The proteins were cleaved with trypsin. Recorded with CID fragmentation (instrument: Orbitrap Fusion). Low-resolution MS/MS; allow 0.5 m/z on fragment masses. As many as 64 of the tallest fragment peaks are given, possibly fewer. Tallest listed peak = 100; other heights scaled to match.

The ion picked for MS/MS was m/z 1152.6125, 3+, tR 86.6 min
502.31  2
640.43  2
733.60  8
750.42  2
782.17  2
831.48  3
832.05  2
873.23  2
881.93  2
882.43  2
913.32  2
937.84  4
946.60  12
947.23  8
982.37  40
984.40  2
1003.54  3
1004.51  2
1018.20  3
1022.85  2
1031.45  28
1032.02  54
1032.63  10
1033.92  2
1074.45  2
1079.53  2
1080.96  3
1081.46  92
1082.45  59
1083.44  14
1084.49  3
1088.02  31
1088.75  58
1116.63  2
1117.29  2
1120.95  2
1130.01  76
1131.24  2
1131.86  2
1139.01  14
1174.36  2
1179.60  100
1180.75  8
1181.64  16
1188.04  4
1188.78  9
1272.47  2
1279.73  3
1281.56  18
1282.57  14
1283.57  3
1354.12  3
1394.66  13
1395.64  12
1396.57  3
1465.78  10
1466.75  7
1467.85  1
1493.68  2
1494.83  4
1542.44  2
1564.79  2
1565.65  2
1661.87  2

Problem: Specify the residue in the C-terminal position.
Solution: R (arginine).

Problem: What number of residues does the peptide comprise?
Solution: It has 27 residues.

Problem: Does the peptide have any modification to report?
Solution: Yes. On the peptide: a TMT 6/10/11-plex tag on the N-terminus and a TMT 6/10/11-plex tag on K1.

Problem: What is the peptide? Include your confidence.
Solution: (tmt)-K(tmt)TAEDYLGEPVTEAVITVPAYFNDAQR
Match confidence: confident

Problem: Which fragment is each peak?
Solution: 733.60 [b9²⁺]; 831.48 [b11²⁺]; 913.32 [y7]; 946.60 [b13²⁺]; 982.37 [b14²⁺]; 984.40 [y8]; 1003.54 [b5]; 1004.51 [b5+i]; 1032.02 [b15²⁺]; 1081.46 [y9]; 1082.45 [y9+i]; 1088.02 [b16²⁺]; 1130.01 [b17-H2O²⁺ or b17-NH3²⁺]; 1139.01 [b17²⁺]; 1179.60 [b18-H2O²⁺ or b18-NH3²⁺]; 1188.04 [b18²⁺]; 1279.73 [b7]; 1281.56 [y11]; 1282.57 [y11+i]; 1394.66 [y12]; 1395.64 [y12+i]; 1465.78 [b9]; 1466.75 [b9+i]; 1493.68 [y13]; 1564.79 [y14]; 1661.87 [b11]

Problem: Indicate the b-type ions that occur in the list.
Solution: b5, b7, b9, b11, b13, b14, b15, b16, b17 and b18.

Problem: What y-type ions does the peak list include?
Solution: y7, y8, y9, y11, y12, y13 and y14.